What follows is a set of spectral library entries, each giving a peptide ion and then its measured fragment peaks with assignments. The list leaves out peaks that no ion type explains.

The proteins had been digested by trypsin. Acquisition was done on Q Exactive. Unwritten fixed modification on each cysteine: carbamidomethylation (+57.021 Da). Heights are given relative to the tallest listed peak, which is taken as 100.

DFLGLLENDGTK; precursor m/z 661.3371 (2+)
1059.57; 19% [y_10] | 946.48; 100% [y_9] | 902.46; 4% [b_8] | 889.46; 15% [y_8] | 776.38; 72% [y_7] |
663.29; 34% [y_6] | 645.29; 4% [y_6-H2O] | 546.29; 10% [b_5] | 534.26; 18% [y_5] | 518.30; 5% [a_5] |
433.21; 33% [b_4] | 376.19; 15% [b_3] | 305.18; 16% [y_3] | 284.20; 5% [internal-LGL] | 263.10; 85% [b_2] |
235.11; 96% [a_2] | 171.11; 5% [internal-LG] | 147.11; 5% [y_1] | 143.12; 4% [internal-LG-CO] | 130.09; 4% [y_1-NH3] |
129.10; 30% [y_1-H2O] | 120.08; 60% [imm. F] | 102.06; 6% [imm. E]
Probability correct: 99%

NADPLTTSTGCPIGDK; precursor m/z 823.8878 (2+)
1346.67; 100% [y_13] | 1136.52; 98% [y_11] | 1035.48; 77% [y_10] | 934.44; 62% [y_9] | 847.40; 39% [y_8] |
746.35; 32% [y_7] | 713.34; 12% [b_7] | 673.84; 87% [y_13^2+] | 665.33; 31% [y_13-NH3^2+] | 664.83; 30% [y_13-H2O^2+] |
612.30; 11% [b_6] | 529.30; 55% [y_5] | 511.25; 13% [b_5] | 398.17; 23% [b_4] | 326.17; 13% [internal-DPL] |
319.16; 33% [y_3] | 301.11; 39% [b_3] | 284.09; 11% [b_3-NH3] | 186.09; 95% [b_2] | 169.06; 15% [b_2-NH3] |
158.09; 14% [a_2] | 147.11; 13% [y_1] | 129.10; 26% [y_1-H2O]
Probability correct: 99%

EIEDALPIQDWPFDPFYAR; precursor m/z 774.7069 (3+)
1198.57; 8% [y_9] | 1012.49; 100% [y_8] | 915.44; 17% [y_7] | 671.32; 17% [b_6] | 653.34; 90% [y_5] |
640.31; 7% [internal-PIQDW] | 599.79; 6% [y_9^2+] | 558.24; 18% [b_5] | 540.23; 8% [b_5-H2O] | 506.75; 20% [y_8^2+] |
469.19; 6% [b_4-H2O] | 454.23; 48% [internal-PIQD] | 429.20; 6% [internal-IEDA] | 360.16; 7% [internal-PFD] | 316.12; 5% [internal-EDA] |
244.09; 5% [internal-QD] | 243.13; 7% [b_2] | 225.12; 4% [b_2-H2O] | 215.14; 19% [a_2] | 211.15; 7% [internal-LP] |
183.15; 5% [internal-LP-CO] | 175.12; 4% [y_1]
Probability correct: 99%

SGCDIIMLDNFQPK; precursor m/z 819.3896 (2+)
1105.58; 78% [y_9] | 992.49; 100% [y_8] | 861.45; 52% [y_7] | 748.37; 29% [y_6] | 533.20; 45% [b_5] |
515.19; 14% [b_5-H2O] | 505.21; 36% [a_5] | 420.12; 79% [b_4] | 402.11; 11% [b_4-H2O] | 305.09; 14% [b_3] |
244.16; 39% [y_2] | 147.11; 14% [y_1] | 133.04; 11% [imm. C(cam)] | 129.10; 27% [y_1-H2O]
Probability correct: 99%

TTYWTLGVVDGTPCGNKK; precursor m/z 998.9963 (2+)
1631.83; 11% [y_15] | 1445.74; 39% [y_14] | 1428.73; 4% [y_14-NH3] | 1344.69; 41% [y_13] | 1231.61; 100% [y_12] |
1174.60; 22% [y_11] | 1075.52; 61% [y_10] | 1058.51; 4% [y_10-NH3] | 989.98; 4% [precursor-H2O^2+] | 976.45; 40% [y_9] |
922.46; 9% [b_8] | 904.46; 8% [b_8-H2O] | 897.95; 13% [y_16^2+] | 861.43; 48% [y_8] | 823.41; 8% [b_7] |
816.42; 15% [y_15^2+] | 805.38; 14% [b_7-H2O] | 766.38; 7% [b_6] | 748.37; 13% [b_6-H2O] | 723.37; 12% [y_14^2+] |
703.36; 61% [y_6] | 686.34; 7% [y_6-NH3] | 653.30; 16% [b_5] | 635.28; 16% [b_5-H2O] | 607.30; 3% [y_12-H2O^2+] |
557.25; 12% [internal-PCGNK] | 552.25; 15% [b_4] | 524.25; 8% [a_4] | 451.20; 4% [internal-TYW] | 446.27; 10% [y_4] |
433.19; 8% [internal-TYW-H2O] | 366.17; 15% [b_3] | 350.15; 11% [internal-YW] | 348.16; 34% [b_3-H2O] | 322.15; 4% [internal-YW-CO] |
215.14; 3% [internal-TL] | 203.10; 8% [b_2] | 185.09; 9% [b_2-H2O] | 159.09; 13% [imm. W]
Probability correct: 99%